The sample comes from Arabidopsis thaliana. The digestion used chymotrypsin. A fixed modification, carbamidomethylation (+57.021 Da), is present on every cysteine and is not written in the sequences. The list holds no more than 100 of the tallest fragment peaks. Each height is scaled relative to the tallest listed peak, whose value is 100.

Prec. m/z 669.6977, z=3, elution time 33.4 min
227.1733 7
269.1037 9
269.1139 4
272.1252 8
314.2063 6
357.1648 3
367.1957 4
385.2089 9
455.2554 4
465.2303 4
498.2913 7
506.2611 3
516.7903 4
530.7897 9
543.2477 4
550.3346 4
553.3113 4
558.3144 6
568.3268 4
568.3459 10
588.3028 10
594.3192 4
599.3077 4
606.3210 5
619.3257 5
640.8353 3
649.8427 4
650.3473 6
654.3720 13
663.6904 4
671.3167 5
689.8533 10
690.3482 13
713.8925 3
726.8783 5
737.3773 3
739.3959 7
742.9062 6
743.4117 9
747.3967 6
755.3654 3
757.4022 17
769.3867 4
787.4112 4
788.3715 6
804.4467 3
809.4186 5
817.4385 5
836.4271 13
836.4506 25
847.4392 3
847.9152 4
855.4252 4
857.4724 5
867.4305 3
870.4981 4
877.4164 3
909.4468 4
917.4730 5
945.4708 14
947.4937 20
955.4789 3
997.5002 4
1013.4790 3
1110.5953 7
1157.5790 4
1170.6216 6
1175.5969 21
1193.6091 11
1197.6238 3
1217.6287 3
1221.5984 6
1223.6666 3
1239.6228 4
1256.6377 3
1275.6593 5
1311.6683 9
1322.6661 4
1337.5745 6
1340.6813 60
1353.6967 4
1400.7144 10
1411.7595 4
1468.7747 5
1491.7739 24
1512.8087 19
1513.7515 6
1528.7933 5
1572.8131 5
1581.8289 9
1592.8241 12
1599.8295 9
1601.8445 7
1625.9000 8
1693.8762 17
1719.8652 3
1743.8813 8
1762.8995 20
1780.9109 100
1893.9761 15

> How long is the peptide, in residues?
19 amino acid residues.

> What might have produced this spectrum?
- IISTTIGGKNGEPKQTISY, high, 99%

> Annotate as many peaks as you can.
227.1733 b2, 269.1139 y2, 314.2063 b3, 465.2303 y4-H2O, 498.2913 b5-H2O, 568.3459 internal PKQTI, 663.6904 precursor-H2O+++, 689.8533 y13++, 737.3773 y14-H2O++, 739.3959 y6, 804.4467 b16-H2O++, 836.4506 y7, 847.4392 y16++, 947.4937 y18++, 1491.7739 y14, 1592.8241 y15, 1625.9000 b16, 1693.8762 y16, 1762.8995 y17-H2O, 1780.9109 y17, 1893.9761 y18

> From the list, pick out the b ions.
b2, b3 and b16.

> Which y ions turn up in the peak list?
y2, y6, y7, y13, y14, y15, y16, y17 and y18.